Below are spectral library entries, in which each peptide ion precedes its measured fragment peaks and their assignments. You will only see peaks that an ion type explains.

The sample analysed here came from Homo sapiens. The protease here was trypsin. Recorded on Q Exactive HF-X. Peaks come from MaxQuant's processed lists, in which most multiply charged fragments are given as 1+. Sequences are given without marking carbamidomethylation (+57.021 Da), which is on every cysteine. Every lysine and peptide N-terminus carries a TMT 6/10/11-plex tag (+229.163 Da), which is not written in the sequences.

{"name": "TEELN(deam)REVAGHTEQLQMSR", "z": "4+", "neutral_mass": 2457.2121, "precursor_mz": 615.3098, "peakList": {"101.071": [10, "immonium Q"], "102.055": [10, "immonium E"], "110.071": [100, "immonium H"], "112.087": [6, "immonium R-17"], "158.092": [9, "y1-17"], "175.119": [43, "y1"], "203.103": [6, "internal-TE-28"], "230.170": [54, "tag ion"], "231.098": [5, "internal-TE"], "242.150": [7, "internal-QL"], "245.124": [7, "y2-17"], "258.109": [4, "internal-EQ"], "393.192": [7, "y3"], "460.261": [6, "b2"], "504.223": [6, "y4-17"], "521.250": [13, "y4"], "589.304": [11, "b3"], "634.334": [14, "y5"], "745.367": [7, "y6-17"], "762.392": [13, "y6"], "817.414": [10, "b5"], "891.435": [10, "y7"], "973.516": [6, "b6"], "992.483": [7, "y8"], "1074.564": [7, "a7"], "1102.557": [8, "b7"], "1173.628": [7, "a8"], "1201.627": [8, "b8"], "1244.668": [6, "a9"], "1272.662": [15, "b9"], "1301.689": [20, "a10"], "1329.685": [65, "b10"], "1438.749": [21, "a11"], "1466.741": [4, "b11"], "1549.786": [11, "b12-18"]}}
Estimated probability: 98%